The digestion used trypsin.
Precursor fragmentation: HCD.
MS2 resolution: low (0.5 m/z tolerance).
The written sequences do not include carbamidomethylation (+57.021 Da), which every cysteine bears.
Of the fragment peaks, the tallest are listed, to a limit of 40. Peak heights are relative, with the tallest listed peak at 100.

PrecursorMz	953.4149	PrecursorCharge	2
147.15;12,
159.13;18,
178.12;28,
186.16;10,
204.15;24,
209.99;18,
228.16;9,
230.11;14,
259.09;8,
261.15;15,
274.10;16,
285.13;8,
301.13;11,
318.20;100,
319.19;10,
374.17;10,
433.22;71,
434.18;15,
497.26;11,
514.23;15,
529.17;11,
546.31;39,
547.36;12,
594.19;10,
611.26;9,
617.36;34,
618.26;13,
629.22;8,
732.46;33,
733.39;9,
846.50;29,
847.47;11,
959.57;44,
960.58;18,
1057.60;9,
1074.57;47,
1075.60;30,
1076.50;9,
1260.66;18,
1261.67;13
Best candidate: GTSGNDNWDLNDALDGGGK, 99%
Chemical formula: C77H116N24O33 | Calculated mass: 1904.8137 Da | Bond coverage: 12 of 18 | Precursor neutral mass: 1904.815 Da | Peptide ends: one end was not made by the enzyme | Order not shown by the fragments: G1-N7
Peak identities:
318.20 y4
433.22 y5
1074.57 y11
959.57 y10
546.31 y6
617.36 y7
732.46 y8
1075.60 y11 iso1
846.50 y9
204.15 y2
1260.66 y12
960.58 y10 iso1
261.15 y3
434.18 y5 iso1
514.23 b6-H2O
1261.67 y12 iso1
547.36 y6 iso1
147.15 y1
847.47 y9 iso1
301.13 y4-NH3
186.16 y2-H2O
1057.60 y11-NH3
733.39 y8 iso1
228.16 b3-H2O
629.22 b7-NH3
285.13 b4-H2O